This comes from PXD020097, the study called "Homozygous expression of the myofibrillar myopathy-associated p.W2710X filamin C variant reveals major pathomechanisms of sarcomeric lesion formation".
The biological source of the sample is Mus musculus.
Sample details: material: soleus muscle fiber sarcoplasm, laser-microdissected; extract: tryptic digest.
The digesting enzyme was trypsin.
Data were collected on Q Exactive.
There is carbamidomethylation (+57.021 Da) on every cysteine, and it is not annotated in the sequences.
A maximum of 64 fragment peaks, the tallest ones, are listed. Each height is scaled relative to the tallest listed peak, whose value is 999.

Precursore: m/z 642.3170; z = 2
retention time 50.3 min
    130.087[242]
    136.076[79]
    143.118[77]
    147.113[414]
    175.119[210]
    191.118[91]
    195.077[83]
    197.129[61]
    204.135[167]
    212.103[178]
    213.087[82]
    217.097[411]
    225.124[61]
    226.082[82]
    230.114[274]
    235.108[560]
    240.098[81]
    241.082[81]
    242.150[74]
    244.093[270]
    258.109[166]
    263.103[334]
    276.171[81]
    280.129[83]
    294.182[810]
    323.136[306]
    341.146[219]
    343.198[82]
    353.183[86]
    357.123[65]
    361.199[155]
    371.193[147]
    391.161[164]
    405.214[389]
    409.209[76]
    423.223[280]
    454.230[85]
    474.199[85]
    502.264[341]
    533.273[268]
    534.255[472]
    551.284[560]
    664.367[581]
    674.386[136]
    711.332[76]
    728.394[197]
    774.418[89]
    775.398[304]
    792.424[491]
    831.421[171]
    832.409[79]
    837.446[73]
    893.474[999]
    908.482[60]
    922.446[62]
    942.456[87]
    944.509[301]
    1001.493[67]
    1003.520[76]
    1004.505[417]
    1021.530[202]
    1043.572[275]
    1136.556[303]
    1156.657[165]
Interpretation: FDQTQIQEFK (99%)
Modifications: none
Molecular formula: C58H86N14O19
Precursor error: +0.1 ppm
Explained intensity: 70%
Bond coverage: 9 of 9
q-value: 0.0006
Neutral mass: 1282.619 Da
Labelled peaks:
| m/z | ion |
|---|---|
| 147.113 | y1 |
| 294.182 | y2 |
| 423.223 | y3 |
| 551.284 | y4 |
| 664.367 | y5 |
| 792.424 | y6 |
| 893.474 | y7 |
| 1021.530 | y8 |
| 1136.556 | y9 |
| 263.103 | b2 |
| 391.161 | b3 |
| 130.087 | y1-NH3 |
| 276.171 | y2-H2O |
| 405.214 | y3-H2O |
| 533.273 | y4-H2O |
| 534.255 | y4-NH3 |
| 774.418 | y6-H2O |
| 775.398 | y6-NH3 |
| 1003.520 | y8-H2O |
| 1004.505 | y8-NH3 |
| 502.264 | y8-H2O(2+) |
| 474.199 | b4-H2O |
| 235.108 | a2 |
| 212.103 | internal QT-H2O |
| 230.114 | internal QT |
| 240.098 | internal QE-H2O |
| 242.150 | internal QI |
| 244.093 | internal DQ |
| 258.109 | internal QE |
| 343.198 | internal TQI |
| 353.183 | internal IQE-H2O |
| 371.193 | internal IQE |
Likely also present: KLVIIEGDLER/2 at m/z 642.88, with y1 175.119, y7 831.421, y8 944.509, y9 1043.572, y10 1156.657